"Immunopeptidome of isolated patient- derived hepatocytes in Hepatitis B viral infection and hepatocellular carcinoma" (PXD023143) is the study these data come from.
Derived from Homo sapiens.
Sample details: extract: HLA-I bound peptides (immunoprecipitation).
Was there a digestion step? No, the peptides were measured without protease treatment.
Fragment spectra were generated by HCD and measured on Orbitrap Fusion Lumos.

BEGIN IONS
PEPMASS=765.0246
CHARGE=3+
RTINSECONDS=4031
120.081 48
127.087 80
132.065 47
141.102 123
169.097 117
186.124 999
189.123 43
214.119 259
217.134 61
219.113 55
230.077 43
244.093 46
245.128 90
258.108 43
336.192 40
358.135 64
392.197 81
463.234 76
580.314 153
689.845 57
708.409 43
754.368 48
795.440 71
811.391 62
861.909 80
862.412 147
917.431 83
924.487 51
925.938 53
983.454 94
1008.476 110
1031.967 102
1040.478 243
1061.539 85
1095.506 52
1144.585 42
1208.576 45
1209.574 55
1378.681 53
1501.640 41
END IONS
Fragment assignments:
y2+	189.123
y3+	336.192
y5+	580.314
y6+	708.409
y7+	795.440
y8+	924.487
y9+	1061.539
y10+	1208.576
y12+	1378.681
y12++	689.845
y13++	754.368
y14++	811.391
y15++	861.909
y16++	925.938
y17++	983.454
y18++	1040.478
b2+	214.119
y10-CH4SO+	1144.585
y16-NH3++	917.431
y18-CH4SO++	1008.476
y18-NH3++	1031.967
a2+	186.124
int PF-CO	217.134
int FA	219.113
int ND	230.077
int DQ	244.093
int PF	245.128
int NDQ	358.135
int PFF	392.197
int PFFA	463.234
immonium F	120.081
y15++ isotope	862.412
y10+ isotope	1209.574
Proposed peptide: NVNDQTNEGIM[Oxidation]HESKPFFAV
Confidence: very high, 99%
Modified residues: oxidation on M11; Formula: C99H149N27O34S; Theoretical neutral mass: 2292.0481 Da; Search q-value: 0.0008; Protein match: Carbamoyl-phosphate synthase [ammonia], mitochondrial (CPS1, P31327); Position in protein: 355-374; Protein's organism: Homo sapiens; Observed mass: 2292.052 Da; Order taken from the database: N1-V2, G9-I10, P16-F17, A19-V20